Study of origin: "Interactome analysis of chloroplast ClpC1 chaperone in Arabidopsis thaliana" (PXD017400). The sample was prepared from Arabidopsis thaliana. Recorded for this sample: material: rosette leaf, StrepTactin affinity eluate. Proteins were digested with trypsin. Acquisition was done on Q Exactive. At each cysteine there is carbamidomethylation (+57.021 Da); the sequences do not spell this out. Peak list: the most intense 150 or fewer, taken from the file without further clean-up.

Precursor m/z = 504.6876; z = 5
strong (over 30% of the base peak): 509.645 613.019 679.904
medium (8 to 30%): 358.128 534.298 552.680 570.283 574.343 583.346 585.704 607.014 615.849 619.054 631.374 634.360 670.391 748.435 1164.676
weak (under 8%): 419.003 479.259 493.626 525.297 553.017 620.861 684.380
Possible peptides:
1. VLQNDIDLLHPPPELEKRKHK: good
Modifications: none
Precursor mass error: -0.1 ppm
Intensity explained: 48%
Precursor neutral mass: 2518.402 Da
Order not shown by the fragments: V1-D5, D7-L9, P13-K21
Annotated peaks: 479.259 (internal-DLLH); 570.283 (b(5)); 574.343 (y(9)-NH3++); 613.019 (y(15)+++); 631.374 (y(10)++); 679.904 (y(11)++); 748.435 (y(12)++); 1164.676 (y(9))